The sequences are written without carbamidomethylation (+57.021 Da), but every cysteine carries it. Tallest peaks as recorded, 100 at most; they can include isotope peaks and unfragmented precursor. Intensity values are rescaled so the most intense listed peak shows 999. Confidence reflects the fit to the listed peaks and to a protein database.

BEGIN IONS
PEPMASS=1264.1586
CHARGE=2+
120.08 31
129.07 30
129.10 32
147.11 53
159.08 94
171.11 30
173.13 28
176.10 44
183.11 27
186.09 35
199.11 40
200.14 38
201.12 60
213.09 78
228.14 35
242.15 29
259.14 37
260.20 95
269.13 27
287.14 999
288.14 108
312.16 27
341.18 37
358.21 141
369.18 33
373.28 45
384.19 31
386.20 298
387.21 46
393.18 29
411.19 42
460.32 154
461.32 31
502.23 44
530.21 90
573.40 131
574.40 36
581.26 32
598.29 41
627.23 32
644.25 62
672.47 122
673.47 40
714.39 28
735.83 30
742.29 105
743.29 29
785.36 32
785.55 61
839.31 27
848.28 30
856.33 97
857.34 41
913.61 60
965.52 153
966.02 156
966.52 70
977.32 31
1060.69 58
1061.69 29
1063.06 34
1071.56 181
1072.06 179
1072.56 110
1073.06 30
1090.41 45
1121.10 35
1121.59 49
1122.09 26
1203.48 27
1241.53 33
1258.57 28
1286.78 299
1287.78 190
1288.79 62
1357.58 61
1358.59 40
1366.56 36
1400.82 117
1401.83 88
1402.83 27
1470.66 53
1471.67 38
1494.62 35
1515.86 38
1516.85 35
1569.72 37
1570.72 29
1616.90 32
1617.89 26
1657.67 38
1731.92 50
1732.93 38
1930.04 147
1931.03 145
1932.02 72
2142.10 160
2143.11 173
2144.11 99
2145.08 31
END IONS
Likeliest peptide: TGQVPDPTS(+27.99)TDNPEFQIVLSIIK
How sure: very likely
Could also be: none
Modified residues: formylation on S9 | Calculated mass: 2526.2853 Da | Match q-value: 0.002 | Observed mass: 2526.303 Da
Ion assignments: 147.11 [y1], 260.20 [y2], 373.28 [y3], 460.32 [y4], 573.40 [y5], 672.47 [y6], 785.55 [y7], 913.61 [y8], 1060.69 [y9], 1286.78 [y11], 1400.82 [y12], 1515.86 [y13], 1616.90 [y14], 1731.92 [y15], 1930.04 [y17], 965.52 [y17^2], 2142.10 [y19], 1071.56 [y19^2], 1121.10 [y20^2], 159.08 [b2], 287.14 [b3], 386.20 [b4], 598.29 [b6], 1241.53 [b12], 129.10 [y1-H2O], 1063.06 [y19-NH3^2], 269.13 [b3-H2O], 369.18 [b4-NH3], 581.26 [b6-NH3], 259.14 [a3], 358.21 [a4], 171.11 [int PT-CO], 173.13 [int LS-CO], 183.11 [int LS-H2O], 186.09 [int GQ], 199.11 [int PT], 200.14 [int QV-CO], 201.12 [int LS], 213.09 [int PD], 228.14 [int QV], 242.15 [int QI], 312.16 [int VPD], 411.19 [int PDPT], 502.23 [int PEFQ], 530.21 [int PTS(+27.99)TD], 644.25 [int PTS(+27.99)TDN], 714.39 [int PEFQIV], 120.08 [Imm-F], 288.14 [b3 M+1], 387.21 [b4 M+1], 461.32 [y4 M+1], 574.40 [y5 M+1], 673.47 [y6 M+1], 966.02 [y17^2 M+1], 966.52 [y17^2 M+2], 1061.69 [y9 M+1], 1072.06 [y19^2 M+1], 1072.56 [y19^2 M+2], 1073.06 [y19^2 M+3], 1121.59 [y20^2 M+1], 1122.09 [y20^2 M+2], 1287.78 [y11 M+1], 1288.79 [y11 M+2], 1401.83 [y12 M+1], 1402.83 [y12 M+2], 1732.93 [y15 M+1], 1931.03 [y17 M+1], 1932.02 [y17 M+2], 2143.11 [y19 M+1], 2144.11 [y19 M+2]

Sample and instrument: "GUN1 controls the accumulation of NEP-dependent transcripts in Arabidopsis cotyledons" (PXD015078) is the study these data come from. Species: Arabidopsis thaliana. Experimental condition: strain: Col-0; genotype: wild type; material: seedlings (cotyledons); treatment: lincomycin; time: 6 days after sowing; extract: soluble protein fraction. Proteins were subjected to digestion with trypsin. Instrument: Q Exactive.